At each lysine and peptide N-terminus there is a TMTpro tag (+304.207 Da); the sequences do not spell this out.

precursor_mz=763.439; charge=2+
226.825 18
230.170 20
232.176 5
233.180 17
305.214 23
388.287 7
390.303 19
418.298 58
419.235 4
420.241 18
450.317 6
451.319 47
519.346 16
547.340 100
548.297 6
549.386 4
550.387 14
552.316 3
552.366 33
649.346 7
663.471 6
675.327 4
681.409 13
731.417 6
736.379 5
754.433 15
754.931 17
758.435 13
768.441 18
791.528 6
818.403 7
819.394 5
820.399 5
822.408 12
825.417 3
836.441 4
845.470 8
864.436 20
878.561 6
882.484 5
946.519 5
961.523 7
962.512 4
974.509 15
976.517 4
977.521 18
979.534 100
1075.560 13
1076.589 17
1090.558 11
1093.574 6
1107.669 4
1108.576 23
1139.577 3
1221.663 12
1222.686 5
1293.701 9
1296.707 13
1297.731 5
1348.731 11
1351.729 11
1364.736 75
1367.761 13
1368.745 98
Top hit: LEPNSETK (confidence 99%)
Mods: only the fixed ones
Calculated mass: 1524.8645 Da
Share of listed intensity explained: 52%
Backbone bonds with an ion: 7 of 7
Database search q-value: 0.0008
Source protein: Chaperone protein HtpG (htpG, P61184)
Position in protein: 66-73
Measured neutral mass: 1524.863 Da
Residues the ladder does not order: none
Annotated peaks:
* 451.319 = y1
* 552.366 = y2
* 681.409 = y3
* 768.441 = y4
* 882.484 = y5
* 979.534 = y6
* 1108.576 = y7
* 418.298 = b1
* 547.340 = b2
* 758.435 = b4
* 845.470 = b5
* 974.509 = b6
* 1075.560 = b7
* 961.523 = y6-H2O
* 962.512 = y6-NH3
* 1090.558 = y7-H2O
* 390.303 = a1
* 519.346 = a2
* 946.519 = a6
* 754.433 = parent-H2O 2+
* 754.931 = parent-NH3 2+
* 305.214 = whole tag
Probably mixed in: DQTSQIVK, charge 2, m/z 763.96; its peaks: b2 548.297, y2 550.387, b3 649.346, y3 663.471, b4 736.379, y4 791.528, b5 864.436, y5 878.561, b6 977.521, b7 1076.589, y7 1107.669

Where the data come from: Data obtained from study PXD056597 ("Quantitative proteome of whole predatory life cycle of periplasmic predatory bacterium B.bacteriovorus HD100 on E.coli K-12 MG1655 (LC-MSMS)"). Sample: Bdellovibrio bacteriovorus HD100. The sample: strain: HD100 and K-12 MG1655; material: cell pellet; genotype: wild type; medium: Ca/HEPES buffer. Digestion: trypsin. The data come from Orbitrap Fusion Lumos.